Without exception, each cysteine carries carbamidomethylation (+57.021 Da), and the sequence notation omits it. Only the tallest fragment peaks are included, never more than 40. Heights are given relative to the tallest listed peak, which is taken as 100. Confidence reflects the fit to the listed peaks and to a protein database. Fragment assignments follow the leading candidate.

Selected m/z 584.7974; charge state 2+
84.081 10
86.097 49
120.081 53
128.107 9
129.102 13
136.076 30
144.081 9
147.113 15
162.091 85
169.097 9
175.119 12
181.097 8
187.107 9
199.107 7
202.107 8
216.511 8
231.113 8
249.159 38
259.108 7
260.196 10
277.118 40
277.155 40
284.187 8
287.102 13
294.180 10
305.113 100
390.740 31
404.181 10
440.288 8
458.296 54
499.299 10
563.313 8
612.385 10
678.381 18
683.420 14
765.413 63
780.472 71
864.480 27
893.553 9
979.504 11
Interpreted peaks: 147.113 y1; 260.196 y2; 458.296 y4; 678.381 y6; 765.413 y7; 864.480 y8; 979.504 y9; 305.113 b2; 404.181 b3; 129.102 y1-18; 440.288 y4-18; 287.102 b2-18; 162.091 a1; 277.118 a2; 169.097 int(VS-18); 181.097 int(PT-18); 187.107 int(VS); 199.107 int(PT); 84.081 immonium K-17; 86.097 immonium L/I; 120.081 immonium F; 136.076 immonium Y
Peptide call: [Acetyl]-FDVSGYPTIK, 40% or [Acetyl]-FDVSGYPTLK, 40% or something else, 20%
Measured neutral mass: 1167.580 Da

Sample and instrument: Species sampled: Mus musculus. Experimental condition: strain: C57BL/6; material: jejunum enterocytes. Peptides were produced with trypsin as the protease. Fragmentation = HCD.